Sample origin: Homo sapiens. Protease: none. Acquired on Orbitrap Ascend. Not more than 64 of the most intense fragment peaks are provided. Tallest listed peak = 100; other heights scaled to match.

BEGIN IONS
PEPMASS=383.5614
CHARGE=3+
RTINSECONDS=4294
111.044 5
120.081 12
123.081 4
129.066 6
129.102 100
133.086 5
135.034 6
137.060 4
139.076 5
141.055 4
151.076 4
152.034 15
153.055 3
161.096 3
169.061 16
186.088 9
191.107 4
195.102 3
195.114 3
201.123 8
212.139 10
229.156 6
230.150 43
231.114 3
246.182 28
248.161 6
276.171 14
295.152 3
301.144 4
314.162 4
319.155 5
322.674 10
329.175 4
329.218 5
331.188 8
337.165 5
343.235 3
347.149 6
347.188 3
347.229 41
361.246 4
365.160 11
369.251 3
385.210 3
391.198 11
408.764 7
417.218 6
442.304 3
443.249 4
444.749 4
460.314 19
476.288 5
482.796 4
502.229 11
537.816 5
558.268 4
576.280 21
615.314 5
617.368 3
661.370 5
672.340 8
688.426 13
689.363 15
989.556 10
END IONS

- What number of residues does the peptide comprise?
  Number of residues: 10.

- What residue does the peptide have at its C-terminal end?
  Valine, written V.

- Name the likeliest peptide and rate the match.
  GQFKDIITKV (prob. 99%)

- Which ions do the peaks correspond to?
  246.182 -> y2, 347.229 -> y3, 460.314 -> y4, 688.426 -> y6, 408.764 -> y7^2, 186.088 -> b2, 576.280 -> b5, 689.363 -> b6, 229.156 -> y2-NH3, 329.218 -> y3-H2O, 442.304 -> y4-H2O, 537.816 -> y9-NH3^2, 169.061 -> b2-NH3, 558.268 -> b5-H2O, 672.340 -> b6-NH3, 443.249 -> b8-H2O^2, 661.370 -> a6, 343.235 -> int(ITK), 391.198 -> int(FKD), 120.081 -> imm(F)

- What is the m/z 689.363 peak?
  m/z 689.363 is identified as b6, representing the first 6 residues (GQFKDI), charge 1+.